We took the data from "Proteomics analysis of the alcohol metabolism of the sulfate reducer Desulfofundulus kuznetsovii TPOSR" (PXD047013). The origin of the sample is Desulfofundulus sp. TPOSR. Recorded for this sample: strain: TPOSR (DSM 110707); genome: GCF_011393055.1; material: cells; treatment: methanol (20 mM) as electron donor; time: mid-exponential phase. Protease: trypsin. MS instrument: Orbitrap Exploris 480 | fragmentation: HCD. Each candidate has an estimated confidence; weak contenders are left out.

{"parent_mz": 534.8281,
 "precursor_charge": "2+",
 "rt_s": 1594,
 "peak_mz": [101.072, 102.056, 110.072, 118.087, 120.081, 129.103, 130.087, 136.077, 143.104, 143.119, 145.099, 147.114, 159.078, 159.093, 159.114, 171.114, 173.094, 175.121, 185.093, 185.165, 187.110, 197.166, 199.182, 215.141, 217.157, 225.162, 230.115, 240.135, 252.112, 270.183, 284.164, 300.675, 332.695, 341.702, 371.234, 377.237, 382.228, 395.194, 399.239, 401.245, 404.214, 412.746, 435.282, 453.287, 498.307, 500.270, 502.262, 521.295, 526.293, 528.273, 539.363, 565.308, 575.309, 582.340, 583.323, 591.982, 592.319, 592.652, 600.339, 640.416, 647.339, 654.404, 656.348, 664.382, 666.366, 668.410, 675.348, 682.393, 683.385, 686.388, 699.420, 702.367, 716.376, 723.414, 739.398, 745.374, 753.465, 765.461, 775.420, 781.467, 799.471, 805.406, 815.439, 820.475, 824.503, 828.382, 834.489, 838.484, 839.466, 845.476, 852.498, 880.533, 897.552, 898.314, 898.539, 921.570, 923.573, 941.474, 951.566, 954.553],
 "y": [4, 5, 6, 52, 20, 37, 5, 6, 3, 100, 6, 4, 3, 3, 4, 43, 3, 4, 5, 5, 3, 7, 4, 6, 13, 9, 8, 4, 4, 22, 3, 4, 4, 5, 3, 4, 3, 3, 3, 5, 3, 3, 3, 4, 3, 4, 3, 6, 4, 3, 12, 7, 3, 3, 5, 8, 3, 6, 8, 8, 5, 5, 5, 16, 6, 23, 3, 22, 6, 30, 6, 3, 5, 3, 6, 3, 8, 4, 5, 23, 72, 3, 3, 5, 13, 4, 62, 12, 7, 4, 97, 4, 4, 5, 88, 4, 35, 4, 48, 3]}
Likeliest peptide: GIVLREPSVV
Estimated confidence: near certain, 99%
Alternative assignments: none in contention
Molecular formula: C48H85N13O14
Calculated monoisotopic mass: 1067.6339 Da
Share of listed intensity explained: 65%
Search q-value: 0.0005
Termini: one end was not made by the enzyme
Matched peaks:
imm E	102.056
y1	118.087
a2	143.119
internal-SV-28	159.114
b2	171.114
internal-PS	185.093
internal-SV	187.110
y2	217.157
b3	270.183
internal-PSV	284.164
internal-LRE	399.239
y4	401.245
internal-VLRE	498.307
b5	539.363
a6	640.416
b6	668.410
y6	686.388
b7	765.461
y7-18	781.467
y7	799.471
a8	824.503
b8-18	834.489
b8	852.498
y8-18	880.533
y8	898.539
a9	923.573
b9	951.566